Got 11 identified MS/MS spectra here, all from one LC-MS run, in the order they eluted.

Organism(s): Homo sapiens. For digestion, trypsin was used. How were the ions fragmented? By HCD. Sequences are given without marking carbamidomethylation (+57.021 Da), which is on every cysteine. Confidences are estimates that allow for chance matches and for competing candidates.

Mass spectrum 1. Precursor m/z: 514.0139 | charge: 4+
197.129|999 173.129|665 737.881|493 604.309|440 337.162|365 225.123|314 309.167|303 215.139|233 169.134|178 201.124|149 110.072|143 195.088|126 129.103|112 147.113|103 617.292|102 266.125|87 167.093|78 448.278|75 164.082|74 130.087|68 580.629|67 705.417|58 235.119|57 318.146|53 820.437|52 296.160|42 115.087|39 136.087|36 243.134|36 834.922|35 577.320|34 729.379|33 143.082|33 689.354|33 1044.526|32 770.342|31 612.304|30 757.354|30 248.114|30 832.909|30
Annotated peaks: y1 +K 147.113; y4 +TSI 448.278; y5 +E 577.320; y6 +K 705.417; y7 +D 820.437; y9 +SH 1044.526; y12++ +GYI 689.354; y13++ +P 737.881; y15++ +GH 834.922; y16+++ +A 580.629; y17+++ +A 604.309; b2 +[+42.0106]-SL 243.134; y1-H2O 129.103; y1-NH3 130.087; b2-H2O 225.123; b3-H2O 296.160; a2 215.139; int. AA-CO 115.087; int. AA 143.082; int. GH-CO 167.093; int. IS-CO 173.129; int. GH 195.088; int. IS 201.124; int. HP 235.119; int. AGH 266.125; int. PGY 318.146; int. AAGH 337.162; imm(H) 110.072
Best hit: [+42.0106]-SLAAGHPGYISHDKETSIK (99%)
Mods: acetylation on the N-terminus; Cleavages seen: 11 of 18

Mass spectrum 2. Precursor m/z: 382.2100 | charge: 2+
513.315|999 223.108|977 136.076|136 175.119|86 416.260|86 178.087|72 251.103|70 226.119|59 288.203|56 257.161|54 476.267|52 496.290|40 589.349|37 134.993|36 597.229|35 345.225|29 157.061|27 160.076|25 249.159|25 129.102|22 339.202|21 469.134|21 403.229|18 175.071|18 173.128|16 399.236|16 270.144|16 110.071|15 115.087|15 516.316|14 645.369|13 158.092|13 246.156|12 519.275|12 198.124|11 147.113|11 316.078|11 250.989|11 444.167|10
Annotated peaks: y1 +R 175.119; y2 +L 288.203; y3 +Q 416.260; y4 +P 513.315; y4++ 257.161; b2 +SY 251.103; y1-NH3 158.092; y3-NH3 399.236; y4-NH3 496.290; a2 223.108; int. PQ-CO 198.124; int. PQ 226.119; int. PQL 339.202; imm(Y) 136.076
Best hit: SYPQLR (95%)
Mods: none; Cleavages seen: 4 of 5

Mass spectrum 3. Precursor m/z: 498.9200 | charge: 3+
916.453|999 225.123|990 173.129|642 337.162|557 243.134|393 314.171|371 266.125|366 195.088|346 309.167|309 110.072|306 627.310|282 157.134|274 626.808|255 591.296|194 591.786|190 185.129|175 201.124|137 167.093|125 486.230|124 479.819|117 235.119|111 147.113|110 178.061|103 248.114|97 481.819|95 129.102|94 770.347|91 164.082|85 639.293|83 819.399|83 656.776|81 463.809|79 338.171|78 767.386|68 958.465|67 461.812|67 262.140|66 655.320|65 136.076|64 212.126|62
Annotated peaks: y1 +K 147.113; y2 +D 262.140; y4 +SH 486.230; y7 +GYI 819.399; y8 +P 916.453; y12++ 626.808; b2 +[+42.0106]-SL 243.134; b3 +A 314.171; y1-H2O 129.102; b2-H2O 225.123; int. LA-CO 157.134; int. GH-CO 167.093; int. IS-CO 173.129; int. LA 185.129; int. GH 195.088; int. IS 201.124; int. HP 235.119; int. AGH 266.125; int. AAGH 337.162; int. PGYISH 655.320; imm(H) 110.072; imm(Y) 136.076; y12++ isotope 627.310
Best hit: [+42.0106]-SLAAGHPGYISHDK (90%)
Mods: acetylation on the N-terminus; Cleavages seen: 7 of 13

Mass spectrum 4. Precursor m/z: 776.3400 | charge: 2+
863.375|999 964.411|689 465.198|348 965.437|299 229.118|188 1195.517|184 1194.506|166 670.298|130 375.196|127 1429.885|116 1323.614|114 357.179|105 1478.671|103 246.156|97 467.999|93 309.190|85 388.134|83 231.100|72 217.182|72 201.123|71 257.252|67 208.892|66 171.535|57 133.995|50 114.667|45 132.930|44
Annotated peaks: y2 +AR 246.156; y3 +E 375.196; y7 863.375; y8 +T 964.411; y10 +TE 1194.506; b2 +VE 229.118; b3 +Q 357.179; b6-H2O 670.298; a2 201.123; y10 isotope 1195.517
Best hit: VEQTETPEMMEAR selected as M+1 (85%); alternatively VEQ[+0.9840]TETPEMMEAR (5%)
The 1 Da shift has two readings: isotope or deamidation.
Mods: none; Cleavages seen: 6 of 12

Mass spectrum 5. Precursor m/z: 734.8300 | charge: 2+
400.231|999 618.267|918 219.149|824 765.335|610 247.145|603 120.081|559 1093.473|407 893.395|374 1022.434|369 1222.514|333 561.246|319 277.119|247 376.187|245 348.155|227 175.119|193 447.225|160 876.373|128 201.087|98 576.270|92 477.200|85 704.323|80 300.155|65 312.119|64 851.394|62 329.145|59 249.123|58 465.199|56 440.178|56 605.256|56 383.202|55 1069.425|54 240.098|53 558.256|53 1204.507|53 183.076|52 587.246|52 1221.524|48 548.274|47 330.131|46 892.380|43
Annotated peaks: y1 +R 175.119; y4 +CPQ[+0.9840] 561.246; y5 +G 618.267; y6 +F 765.335; y7 +Q 893.395; y8 +E 1022.434; y9 +A 1093.473; y10 +E 1222.514; b2 +VF 247.145; b3 +E 376.187; b4 +A 447.225; b5 +E 576.270; b6 +Q 704.323; b7 +F 851.394; y3-H2O 383.202; y7-NH3 876.373; y10-H2O 1204.507; b5-H2O 558.256; a2 219.149; a5 548.274; int. EA-H2O 183.076; int. EA 201.087; int. FE-CO 249.123; int. FE 277.119; int. EAE-H2O 312.119; int. AEQ 329.145; int. EAE 330.131; int. FEA 348.155; int. FEAE 477.200; imm(F) 120.081
Best hit: VFEAEQFGCPQ[+0.9840]R (99%)
Mods: deamidation on Q11; Cleavages seen: 8 of 11

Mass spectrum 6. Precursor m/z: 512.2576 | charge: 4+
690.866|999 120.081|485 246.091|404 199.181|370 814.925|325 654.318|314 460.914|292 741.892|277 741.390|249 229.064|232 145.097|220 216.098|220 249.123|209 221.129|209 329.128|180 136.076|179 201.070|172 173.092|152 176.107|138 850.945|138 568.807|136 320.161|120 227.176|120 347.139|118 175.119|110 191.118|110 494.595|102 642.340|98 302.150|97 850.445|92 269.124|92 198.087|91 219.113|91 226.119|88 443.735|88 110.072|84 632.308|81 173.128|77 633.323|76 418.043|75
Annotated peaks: y1 +R 175.119; y8++ 443.735; y10++ +LH 568.807; y11++ +F 642.340; y12++ +P 690.866; y12+++ 460.914; y13++ +T 741.390; y13+++ 494.595; y14++ +F 814.925; y15++ +A 850.445; b2 +MN 246.091; b3 +T 347.139; b2-NH3 229.064; b3-H2O 329.128; int. TA-CO 145.097; int. TA 173.092; int. AF-CO 191.118; int. NT-H2O 198.087; int. NT 216.098; int. AF 219.113; int. FT-CO 221.129; int. FT 249.123; int. TAF-H2O 302.150; int. TAF 320.161; imm(H) 110.072; imm(F) 120.081; y13++ isotope 741.892; y15++ isotope 850.945
Best hit: MNTAFTPFLHQRNGNAAR (99%)
Mods: none; Cleavages seen: 9 of 17

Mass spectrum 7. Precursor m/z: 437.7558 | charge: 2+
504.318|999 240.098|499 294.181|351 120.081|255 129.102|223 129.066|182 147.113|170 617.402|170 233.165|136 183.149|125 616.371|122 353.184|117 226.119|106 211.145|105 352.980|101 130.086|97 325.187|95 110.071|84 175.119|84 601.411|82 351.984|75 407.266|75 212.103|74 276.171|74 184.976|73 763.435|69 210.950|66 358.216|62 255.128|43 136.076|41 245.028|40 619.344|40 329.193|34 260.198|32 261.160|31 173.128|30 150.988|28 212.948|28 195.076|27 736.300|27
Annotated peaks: y1 +K 147.113; y2 +F 294.181; y3 +I 407.266; y4 +P 504.318; y5 +L 617.402; y1-H2O 129.102; y1-NH3 130.086; y2-H2O 276.171; b2-H2O 240.098; b3-H2O 353.184; int. LP-CO 183.149; int. LP 211.145; int. IF-CO 233.165; int. IF 261.160; imm(F) 120.081
Best hit: EQLPIFK (90%)
Mods: none; Cleavages seen: 5 of 6

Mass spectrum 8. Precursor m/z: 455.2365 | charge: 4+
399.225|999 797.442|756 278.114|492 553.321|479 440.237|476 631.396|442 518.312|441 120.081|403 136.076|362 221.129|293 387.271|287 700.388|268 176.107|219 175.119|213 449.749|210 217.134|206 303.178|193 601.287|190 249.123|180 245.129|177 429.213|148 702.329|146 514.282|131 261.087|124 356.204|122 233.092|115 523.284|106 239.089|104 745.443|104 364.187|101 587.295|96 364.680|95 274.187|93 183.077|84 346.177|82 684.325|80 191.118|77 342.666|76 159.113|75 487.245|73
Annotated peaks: y1 +R 175.119; y2 +Q 303.178; y3 +H 440.237; y4 +L 553.321; y5 +F 700.388; y6 +P 797.442; y6++ 399.225; y7++ +T 449.749; y8++ +F 523.284; b3 +AQR 356.204; b4 +M 487.245; b5 +N 601.287; b6 +T 702.329; y8-H2O++ 514.282; b2-NH3 183.077; b6-H2O 684.325; b6-H2O++ 342.666; int. PF-CO 217.134; int. FT-CO 221.129; int. PF 245.129; int. FT 249.123; int. FTP 346.177; imm(F) 120.081
Best hit: AQRMNTAFTPFLHQR (99%)
Mods: none; Cleavages seen: 12 of 14

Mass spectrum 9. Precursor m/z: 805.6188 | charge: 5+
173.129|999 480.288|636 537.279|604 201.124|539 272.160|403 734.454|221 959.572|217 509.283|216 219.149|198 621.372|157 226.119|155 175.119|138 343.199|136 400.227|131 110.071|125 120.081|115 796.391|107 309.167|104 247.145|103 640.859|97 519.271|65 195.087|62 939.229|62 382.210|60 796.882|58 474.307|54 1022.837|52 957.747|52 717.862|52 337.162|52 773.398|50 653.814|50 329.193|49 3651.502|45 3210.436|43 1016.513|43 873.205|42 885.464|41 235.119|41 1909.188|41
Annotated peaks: y1 +R 175.119; y4 +SIV 474.307; y5 +F 621.372; y6 +L 734.454; y8 +PQ 959.572; y8++ 480.288; y11++ +PSH 640.859; y15++ 885.464; b2 +SL 201.124; b3 +A 272.160; b4 +A 343.199; b6 +GH 537.279; b13++ 653.814; b14++ +K 717.862; b5-H2O 382.210; b6-H2O 519.271; a2 173.129; a6 509.283; int. GH 195.087; int. PQ 226.119; int. HP 235.119; int. AAGH 337.162; imm(H) 110.071; imm(F) 120.081
Best hit: SLAAGHPGYISHDKETSIKYVSHQHPSHPQLFSIVR (90%)
Mods: none; Cleavages seen: 13 of 35

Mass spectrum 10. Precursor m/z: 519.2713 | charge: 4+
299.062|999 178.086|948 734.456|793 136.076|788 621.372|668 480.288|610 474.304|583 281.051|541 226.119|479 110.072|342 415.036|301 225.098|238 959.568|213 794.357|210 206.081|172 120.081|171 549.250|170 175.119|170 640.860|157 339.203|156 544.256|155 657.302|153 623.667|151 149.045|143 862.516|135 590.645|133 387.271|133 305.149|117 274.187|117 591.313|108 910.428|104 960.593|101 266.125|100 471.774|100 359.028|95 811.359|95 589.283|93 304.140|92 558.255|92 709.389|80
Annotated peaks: y1 +R 175.119; y2 +V 274.187; y3 +I 387.271; y4 +S 474.304; y5 +F 621.372; y6 +L 734.456; y7 +Q 862.516; y8 +P 959.568; y8++ 480.288; y11++ +PSH 640.860; y12++ +H 709.389; y15+++ +SHQ 590.645; y16+++ +V 623.667; b1 +[+42.0106]-Y 206.081; b2 +V 305.149; b5 +SHQ 657.302; b6 +H 794.357; b9++ +PSH 558.255; y8-NH3++ 471.774; b9-H2O++ 549.250; a1 178.086; int. SH 225.098; int. PQ 226.119; int. HQ 266.125; int. PQL 339.203; imm(H) 110.072; imm(F) 120.081; imm(Y) 136.076
Best hit: [+42.0106]-YVSHQHPSHPQLFSIVR (99%)
Mods: acetylation on the N-terminus; Cleavages seen: 12 of 16

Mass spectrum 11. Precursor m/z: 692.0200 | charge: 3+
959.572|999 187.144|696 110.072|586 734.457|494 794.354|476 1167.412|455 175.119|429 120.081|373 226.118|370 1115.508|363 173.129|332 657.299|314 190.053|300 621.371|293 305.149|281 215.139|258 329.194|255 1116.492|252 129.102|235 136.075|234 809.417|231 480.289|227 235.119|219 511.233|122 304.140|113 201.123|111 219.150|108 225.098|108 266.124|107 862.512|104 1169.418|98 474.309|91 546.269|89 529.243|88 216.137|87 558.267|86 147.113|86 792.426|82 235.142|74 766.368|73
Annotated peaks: y1 +R 175.119; y4 +SIV 474.309; y5 +F 621.371; y6 +L 734.457; y7 +Q 862.512; y8 +P 959.572; y8++ 480.289; b2 +[+42.0106]-YV 305.149; b4 +SH 529.243; b5 +Q 657.299; b6 +H 794.354; b9 +PSH 1115.508; b4-H2O 511.233; a6 766.368; int. SI-CO 173.129; int. SI 201.123; int. SH 225.098; int. PQ 226.118; int. HP 235.119; int. HQ 266.124; imm(H) 110.072; imm(F) 120.081; imm(Y) 136.075
Best hit: [+42.0106]-YVSHQHPSHPQLFSIVR (90%)
Mods: acetylation on the N-terminus; Cleavages seen: 10 of 16